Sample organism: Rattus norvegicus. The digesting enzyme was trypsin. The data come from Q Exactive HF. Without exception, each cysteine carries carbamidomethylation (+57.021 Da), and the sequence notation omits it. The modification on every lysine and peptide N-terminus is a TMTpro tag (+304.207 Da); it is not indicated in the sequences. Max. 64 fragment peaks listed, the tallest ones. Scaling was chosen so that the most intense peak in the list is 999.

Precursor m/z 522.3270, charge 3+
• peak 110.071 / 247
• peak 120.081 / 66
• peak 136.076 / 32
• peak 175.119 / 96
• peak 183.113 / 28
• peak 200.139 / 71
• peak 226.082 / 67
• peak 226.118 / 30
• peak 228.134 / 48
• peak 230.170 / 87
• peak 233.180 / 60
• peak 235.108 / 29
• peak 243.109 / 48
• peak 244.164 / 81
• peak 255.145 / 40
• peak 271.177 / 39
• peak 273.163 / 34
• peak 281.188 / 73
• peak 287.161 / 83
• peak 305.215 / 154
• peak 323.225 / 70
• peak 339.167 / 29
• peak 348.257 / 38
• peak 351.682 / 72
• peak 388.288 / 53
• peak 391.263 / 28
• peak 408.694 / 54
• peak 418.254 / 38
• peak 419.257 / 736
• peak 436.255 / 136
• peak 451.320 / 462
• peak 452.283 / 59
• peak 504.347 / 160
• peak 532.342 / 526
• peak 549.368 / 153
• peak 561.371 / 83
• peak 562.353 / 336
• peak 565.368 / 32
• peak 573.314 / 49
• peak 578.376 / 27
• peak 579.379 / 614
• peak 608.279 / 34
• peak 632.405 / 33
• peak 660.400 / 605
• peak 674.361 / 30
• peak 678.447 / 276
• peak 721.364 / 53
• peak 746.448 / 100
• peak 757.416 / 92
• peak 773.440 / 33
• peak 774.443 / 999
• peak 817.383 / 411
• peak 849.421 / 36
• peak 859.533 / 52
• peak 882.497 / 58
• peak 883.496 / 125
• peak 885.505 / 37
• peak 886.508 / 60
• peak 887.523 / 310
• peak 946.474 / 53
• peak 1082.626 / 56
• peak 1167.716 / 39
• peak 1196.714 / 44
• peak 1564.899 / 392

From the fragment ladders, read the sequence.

The precursor, m/z 522.3270 with charge state 3+, has neutral mass 1563.959 Da.

Stepping through the y ions from the C-terminus, beginning from water plus a proton (19.018):
y1 451.320: +432.302 = K(+304.21)
y2 579.379: +128.059 = Q
y3 678.447: +99.068 = V
MH+ exceeds the last y ion by 886.52, corresponding to a gap (residues unknown)

Series: b; read from: N-terminus; start: a proton (1.007):
b1 419.257: +418.250 = N with the terminal +304.21
b2 532.342: +113.085 = L/I
b3 660.400: +128.058 = Q
b4 774.443: +114.043 = N
b5 887.523: +113.080 = L/I
Last b -> MH+ - H2O (whole peptide): 659.43 = a gap (residues unknown)

Record: peptide NIQNLVQK, matched; mass 1563.959 Da, calculated. The masses do not tell L from I, so that choice is not read from the ladders.

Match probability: 99%
Identified fragments: b_4 = 774.44; b_1 = 419.26; y_2 = 579.38; b_3 = 660.40; b_2 = 532.34; y_1 = 451.32; y_2-NH3 = 562.35; b_5 = 887.52; y_3 = 678.45; a_2 = 504.35; tag ion = 305.22; a_4 = 746.45; b_4-NH3 = 757.42; y_2-H2O = 561.37; int NL-CO = 200.14; a_5 = 859.53; int NL = 228.13; int QN = 243.11; a_3 = 632.41; a_1 = 391.26